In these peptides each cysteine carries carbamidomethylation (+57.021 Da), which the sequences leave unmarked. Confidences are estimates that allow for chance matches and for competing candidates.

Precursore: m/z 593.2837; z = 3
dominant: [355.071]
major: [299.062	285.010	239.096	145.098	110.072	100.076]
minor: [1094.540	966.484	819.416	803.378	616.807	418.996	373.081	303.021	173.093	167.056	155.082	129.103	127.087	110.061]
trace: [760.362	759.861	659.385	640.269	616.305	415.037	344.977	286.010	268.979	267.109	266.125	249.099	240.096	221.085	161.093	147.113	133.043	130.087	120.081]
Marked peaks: 110.07 imm. H; 120.08 imm. F; 129.10 y1-H2O+; 130.09 y1-NH3+; 133.04 imm. C(cam); 145.10 a2+; 147.11 y1+; 155.08 b2-H2O+; 173.09 b2+; 616.31 y10++; 659.39 y6+; 759.86 y13++; 760.36 y13++ M+1; 803.38 y14++; 819.42 y7+; 966.48 y8+; 1094.54 y9+
Peptide call: ATSGTEHQFCGGRLEK, very high
Modified residues: only the fixed ones | Molecular formula: C73H116N24O26S | Calculated mass: 1776.8213 Da | Mass error: +4.5 ppm | Intensity explained: 34% | From protein: Procollagen C-endopeptidase enhancer (PCOLCE, F6WZ69) | Position in protein: 186-201

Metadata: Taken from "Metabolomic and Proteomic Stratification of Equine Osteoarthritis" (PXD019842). The sample comes from Equus caballus. Conditions of this sample: material: synovial fluid; extract: ProteoMiner depleted. The digest was prepared with trypsin. Run on Q Exactive.